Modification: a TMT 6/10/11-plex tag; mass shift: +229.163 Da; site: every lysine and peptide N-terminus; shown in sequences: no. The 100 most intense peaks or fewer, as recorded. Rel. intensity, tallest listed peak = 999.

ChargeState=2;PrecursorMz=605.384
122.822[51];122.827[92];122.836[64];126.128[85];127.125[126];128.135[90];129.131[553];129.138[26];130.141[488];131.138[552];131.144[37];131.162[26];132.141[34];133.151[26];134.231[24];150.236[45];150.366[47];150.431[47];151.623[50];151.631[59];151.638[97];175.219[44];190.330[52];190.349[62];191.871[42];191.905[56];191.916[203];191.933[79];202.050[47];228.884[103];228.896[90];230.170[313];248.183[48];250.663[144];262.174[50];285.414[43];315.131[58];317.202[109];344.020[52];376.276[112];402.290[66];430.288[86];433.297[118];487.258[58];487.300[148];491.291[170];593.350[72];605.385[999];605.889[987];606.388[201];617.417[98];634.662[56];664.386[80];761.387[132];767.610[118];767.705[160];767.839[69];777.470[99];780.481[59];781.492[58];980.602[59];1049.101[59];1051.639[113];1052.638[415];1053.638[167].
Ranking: {"SIYALGK": "very strong, 99%"}
Monoisotopic mass: 1208.7535 Da; Cleavages seen: 6 of 6; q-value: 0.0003; Precursor neutral mass: 1208.753 Da; Order not shown by the fragments: none
Peaks accounted for:
126.13 reporter
127.13 reporter
128.14 reporter
129.13 reporter
129.14 reporter
130.14 reporter
131.14 reporter
131.14 reporter
132.14 reporter 13C
230.17 tag ion
317.20 b(1)
376.28 y(1)
402.29 a(2)
430.29 b(2)
433.30 y(2)
593.35 b(3)
605.39 precursor^2
605.89 precursor^2 13C
606.39 precursor^2 13C2
617.42 y(4)
664.39 b(4)
777.47 b(5)
780.48 y(5)

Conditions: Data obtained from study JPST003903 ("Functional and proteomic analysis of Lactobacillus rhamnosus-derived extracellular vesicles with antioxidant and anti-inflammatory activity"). In terms of species, the sample is from Lacticaseibacillus rhamnosus. The sample: strain: BS-Pro-8 (KCTC 15876BP); material: bacterial vesicles (extracellular vesicles and cell-derived vesicles, pooled); method: TMT 6-plex, nano-LC C18, Orbitrap Exploris 480; tmt channels: extracellular vesicles and cell-derived vesicles. The peptides come from proteins digested with trypsin. Fragmentation technique: HCD.